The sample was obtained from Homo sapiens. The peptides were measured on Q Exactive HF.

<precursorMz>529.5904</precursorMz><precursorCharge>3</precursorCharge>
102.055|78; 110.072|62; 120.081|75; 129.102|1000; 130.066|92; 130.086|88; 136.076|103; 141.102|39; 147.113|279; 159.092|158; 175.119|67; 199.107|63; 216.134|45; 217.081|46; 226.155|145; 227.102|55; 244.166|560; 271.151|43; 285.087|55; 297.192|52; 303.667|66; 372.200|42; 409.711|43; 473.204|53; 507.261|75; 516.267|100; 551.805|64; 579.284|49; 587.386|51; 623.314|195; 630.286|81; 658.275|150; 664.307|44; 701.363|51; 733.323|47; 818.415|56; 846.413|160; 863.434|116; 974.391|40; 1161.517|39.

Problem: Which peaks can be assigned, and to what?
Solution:
  147.113 y1 +K
  244.166 y2 +P
  372.200 b3 +SQR
  664.307 b5 +YE
  129.102 y1-H2O
  130.086 y1-NH3
  226.155 y2-H2O
  701.363 y12-H3PO4^2
  733.323 b6-H3PO4
  846.413 b7-H3PO4
  516.267 b9-H3PO4^2
  623.314 b11-H3PO4^2
  102.055 immonium E
  136.076 immonium Y

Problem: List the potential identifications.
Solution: SQRYES[Phospho]LKGVDPK (prob. 99%)

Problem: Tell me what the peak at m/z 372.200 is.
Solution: m/z 372.200 is identified as b3, representing the first 3 residues (SQR), charge 1+.

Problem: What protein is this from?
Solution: Large ribosomal subunit protein eL29 (RPL29, P47914), residues 26 to 38.

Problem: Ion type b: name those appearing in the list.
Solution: b3 and b5.